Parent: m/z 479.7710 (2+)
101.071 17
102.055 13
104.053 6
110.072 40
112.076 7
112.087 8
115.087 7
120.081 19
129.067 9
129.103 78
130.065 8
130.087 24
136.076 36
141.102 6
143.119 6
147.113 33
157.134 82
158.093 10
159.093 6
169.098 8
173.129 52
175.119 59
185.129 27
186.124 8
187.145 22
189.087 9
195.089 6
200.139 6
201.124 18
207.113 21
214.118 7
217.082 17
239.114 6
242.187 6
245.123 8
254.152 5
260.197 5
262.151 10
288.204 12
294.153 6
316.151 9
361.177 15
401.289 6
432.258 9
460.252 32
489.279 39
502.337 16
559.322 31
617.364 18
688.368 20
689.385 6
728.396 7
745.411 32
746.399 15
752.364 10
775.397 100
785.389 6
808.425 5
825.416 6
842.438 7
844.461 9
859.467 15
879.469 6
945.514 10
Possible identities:
- VNQDTILR 99%
Chemical formula: C40H71N13O14 | Bond coverage: 7 of 7 | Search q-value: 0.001 | Observed mass: 957.527 Da | Residues whose order the peaks leave open: none
Interpreted peaks:
| m/z | ion |
|---|---|
| 101.071 | Imm-Q |
| 112.087 | Imm-R-17 |
| 158.093 | y1-17 |
| 175.119 | y1 |
| 186.124 | a2 |
| 214.118 | b2 |
| 288.204 | y2 |
| 401.289 | y3 |
| 502.337 | y4 |
| 617.364 | y5 |
| 728.396 | y6-17 |
| 842.438 | y7-17 |
| 859.467 | y7 |

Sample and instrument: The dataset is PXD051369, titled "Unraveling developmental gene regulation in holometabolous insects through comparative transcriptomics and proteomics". Species sampled: Bombyx mori. The sample: material: whole animal; time: pupa, day 3 post-pupation; stage: pupa. Digested with trypsin. Fragmentation by HCD; spectra measured on Orbitrap Exploris 480.